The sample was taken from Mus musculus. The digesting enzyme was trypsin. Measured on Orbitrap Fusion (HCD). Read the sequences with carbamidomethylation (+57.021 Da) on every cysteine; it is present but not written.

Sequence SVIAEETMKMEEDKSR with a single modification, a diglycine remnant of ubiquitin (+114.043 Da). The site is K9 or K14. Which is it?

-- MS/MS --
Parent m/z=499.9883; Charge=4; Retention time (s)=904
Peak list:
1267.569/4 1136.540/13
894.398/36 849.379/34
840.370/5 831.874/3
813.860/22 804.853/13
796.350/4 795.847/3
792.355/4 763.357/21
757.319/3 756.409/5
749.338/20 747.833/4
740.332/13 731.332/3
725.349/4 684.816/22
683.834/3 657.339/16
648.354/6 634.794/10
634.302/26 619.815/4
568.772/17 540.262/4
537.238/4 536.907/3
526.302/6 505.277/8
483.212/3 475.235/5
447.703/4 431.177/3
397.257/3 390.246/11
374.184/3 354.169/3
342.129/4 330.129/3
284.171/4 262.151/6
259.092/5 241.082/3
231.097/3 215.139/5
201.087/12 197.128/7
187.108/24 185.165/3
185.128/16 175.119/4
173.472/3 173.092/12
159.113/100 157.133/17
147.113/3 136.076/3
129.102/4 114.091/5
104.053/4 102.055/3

Position of the modification: K9. Written out: SVIAEETMK[GG]MEEDKSR. Supporting ion data: y3 at 390.246, y6 at 763.357 and y7 at 894.398. Fit: K9, not K14.

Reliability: 99%
Assignments: 175.12 is y1 | 262.15 is y2 | 390.25 is y3 | 505.28 is y4 | 763.36 is y6 | 894.40 is y7 | 447.70 is y7++ | 1136.54 is y8 | 568.77 is y8++ | 1267.57 is y9 | 684.82 is y10++ | 749.34 is y11++ | 813.86 is y12++ | 849.38 is y13++ | 187.11 is b2 | 740.33 is y11-H2O++ | 804.85 is y12-H2O++ | 840.37 is y13-H2O++ | 159.11 is a2 | 157.13 is int IA-CO | 173.09 is int AE-CO | 185.13 is int IA | 201.09 is int AE | 231.10 is int ET | 241.08 is int EE-H2O | 259.09 is int EE | 330.13 is int AEE | 374.18 is int MK[GG] | 431.18 is int AEET | 475.24 is int TMK[GG] | 102.06 is imm E | 104.05 is imm M